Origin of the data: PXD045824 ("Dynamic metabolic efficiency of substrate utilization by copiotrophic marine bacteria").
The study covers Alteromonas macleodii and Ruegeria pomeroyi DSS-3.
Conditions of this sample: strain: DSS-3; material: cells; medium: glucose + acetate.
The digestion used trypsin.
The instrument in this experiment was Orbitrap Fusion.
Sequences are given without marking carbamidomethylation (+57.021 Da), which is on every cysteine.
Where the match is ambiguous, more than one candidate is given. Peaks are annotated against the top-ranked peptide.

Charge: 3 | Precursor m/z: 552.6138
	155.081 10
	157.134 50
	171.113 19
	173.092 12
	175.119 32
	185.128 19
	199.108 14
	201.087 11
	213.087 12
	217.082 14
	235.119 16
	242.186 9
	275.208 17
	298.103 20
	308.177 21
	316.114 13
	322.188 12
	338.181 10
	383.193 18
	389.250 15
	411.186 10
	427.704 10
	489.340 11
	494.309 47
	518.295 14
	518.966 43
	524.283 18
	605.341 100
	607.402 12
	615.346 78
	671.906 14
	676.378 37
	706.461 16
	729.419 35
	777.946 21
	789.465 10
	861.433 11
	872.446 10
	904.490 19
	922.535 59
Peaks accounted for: y1 = 175.119, y3 = 389.250, y4 = 518.295, y5 = 615.346, y5++ = 308.177, y8 = 872.446, b2 = 171.113
Best hit: LGENEGLAGAEPETLR 0.90
Modified residues: none; Precursor mass error: +2.0 ppm; Matched intensity: 20%; Cleavages seen: 6 of 15; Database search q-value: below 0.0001; Protein match: DUF4139 domain-containing protein (SPO3713, Q5LM51); Protein positions: 156-171; Taxon: Ruegeria pomeroyi; Measured neutral mass: 1654.820 Da; Stretches of unproven order: L1-G2, E3-A8, G9-E11, T14-L15